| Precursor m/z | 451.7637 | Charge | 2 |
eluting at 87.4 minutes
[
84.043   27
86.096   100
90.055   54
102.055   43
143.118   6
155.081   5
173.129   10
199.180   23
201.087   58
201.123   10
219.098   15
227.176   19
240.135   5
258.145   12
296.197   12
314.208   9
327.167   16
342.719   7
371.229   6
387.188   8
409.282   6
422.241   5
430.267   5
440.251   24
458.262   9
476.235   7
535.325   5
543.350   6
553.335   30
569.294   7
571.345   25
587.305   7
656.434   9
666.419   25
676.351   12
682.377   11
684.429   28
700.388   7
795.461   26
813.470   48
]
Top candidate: LLSLSGLEA [99%]
Modified residues: none; Chemical formula: C40H71N9O14; Monoisotopic mass: 901.5120 Da; Mass error: +0.9 ppm; Protein match: Beta-2-microglobulin (B2M, P61769); Protein's organism: Homo sapiens; Observed mass: 901.513 Da; Order not fixed by the main ion series: S5-G6
Peak identities:
| m/z | ion |
|---|---|
| 90.055 | y1+ +A |
| 219.098 | y2+ +E |
| 476.235 | y5+ +SGL |
| 676.351 | y7+ +SL |
| 227.176 | b2+ +LL |
| 314.208 | b3+ +S |
| 571.345 | b6+ +LSG |
| 684.429 | b7+ +L |
| 813.470 | b8+ +E |
| 201.087 | y2-H2O+ |
| 296.197 | b3-H2O+ |
| 409.282 | b4-H2O+ |
| 553.335 | b6-H2O+ |
| 666.419 | b7-H2O+ |
| 795.461 | b8-H2O+ |
| 199.180 | a2+ |
| 543.350 | a6+ |
| 656.434 | a7+ |
| 173.129 | LS-CO internal |
| 201.123 | LS internal |
| 240.135 | LSG-H2O internal |
| 258.145 | LSG internal |
| 371.229 | LSGL internal |
| 387.188 | SGLE internal |
| 84.043 | imm(E-H2O) |
| 86.096 | imm(L/I) |
| 102.055 | imm(E) |

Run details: The sample comes from Homo sapiens. Digestion enzyme: none used. What were the spectra measured on? Orbitrap Fusion.